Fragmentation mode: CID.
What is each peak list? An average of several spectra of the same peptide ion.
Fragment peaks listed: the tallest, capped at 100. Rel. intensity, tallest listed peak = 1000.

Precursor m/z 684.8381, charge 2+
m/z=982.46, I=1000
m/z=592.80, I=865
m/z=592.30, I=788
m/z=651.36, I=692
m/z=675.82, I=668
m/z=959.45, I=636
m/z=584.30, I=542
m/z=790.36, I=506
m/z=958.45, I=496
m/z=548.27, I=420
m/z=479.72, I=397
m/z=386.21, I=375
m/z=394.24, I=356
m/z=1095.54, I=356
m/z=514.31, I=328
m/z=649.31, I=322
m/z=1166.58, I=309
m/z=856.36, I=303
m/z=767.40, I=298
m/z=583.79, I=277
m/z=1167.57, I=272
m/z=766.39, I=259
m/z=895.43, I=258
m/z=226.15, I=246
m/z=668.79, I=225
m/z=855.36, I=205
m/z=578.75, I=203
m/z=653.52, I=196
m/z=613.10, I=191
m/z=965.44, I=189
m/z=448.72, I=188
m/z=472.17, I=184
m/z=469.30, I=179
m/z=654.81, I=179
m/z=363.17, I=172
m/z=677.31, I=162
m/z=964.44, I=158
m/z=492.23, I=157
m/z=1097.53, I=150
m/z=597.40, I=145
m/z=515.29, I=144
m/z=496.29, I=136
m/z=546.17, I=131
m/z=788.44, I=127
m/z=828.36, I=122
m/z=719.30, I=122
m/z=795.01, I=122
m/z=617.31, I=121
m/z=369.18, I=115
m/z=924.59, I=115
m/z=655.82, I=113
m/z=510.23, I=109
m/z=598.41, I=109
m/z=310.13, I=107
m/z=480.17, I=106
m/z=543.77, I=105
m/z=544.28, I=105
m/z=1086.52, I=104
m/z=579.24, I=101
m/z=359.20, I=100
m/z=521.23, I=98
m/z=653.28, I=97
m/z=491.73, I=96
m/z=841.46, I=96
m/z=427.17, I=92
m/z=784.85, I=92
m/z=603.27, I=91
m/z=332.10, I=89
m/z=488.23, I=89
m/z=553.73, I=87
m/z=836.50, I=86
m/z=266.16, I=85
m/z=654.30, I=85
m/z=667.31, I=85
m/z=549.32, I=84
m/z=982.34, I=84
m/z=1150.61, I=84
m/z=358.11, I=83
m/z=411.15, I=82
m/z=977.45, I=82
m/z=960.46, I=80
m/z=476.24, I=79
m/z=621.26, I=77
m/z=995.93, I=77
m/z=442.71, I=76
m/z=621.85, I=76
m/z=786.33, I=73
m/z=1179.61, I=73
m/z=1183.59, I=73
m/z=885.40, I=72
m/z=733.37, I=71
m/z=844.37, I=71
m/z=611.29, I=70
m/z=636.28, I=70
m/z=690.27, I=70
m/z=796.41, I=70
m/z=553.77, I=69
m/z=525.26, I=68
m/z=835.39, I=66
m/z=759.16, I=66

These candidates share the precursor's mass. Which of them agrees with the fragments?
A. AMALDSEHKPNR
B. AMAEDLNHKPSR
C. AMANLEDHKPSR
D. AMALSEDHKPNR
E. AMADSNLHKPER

D (AMALSEDHKPNR). The number of matched b and y ions is 12 for A, 6 for B, 6 for C, 15 for D and 5 for E.

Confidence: almost certain, 99%
Matched peaks:
- 386.21: y3+
- 514.31: y4+
- 651.36: y5+
- 766.39: y6+
- 895.43: y7+
- 982.46: y8+
- 491.73: y8++
- 1095.54: y9+
- 548.27: y9++
- 1166.58: y10+
- 583.79: y10++
- 649.31: y11++
- 603.27: b6+
- 855.36: b8+
- 492.23: b9++
- 496.29: y4-H2O+
- 964.44: y8-H2O+
- 965.44: b9-H2O+
- 675.82: prec-H2O++
- 332.10: int SED
- 510.23: int EDHK
- 1167.57: y10+ iso1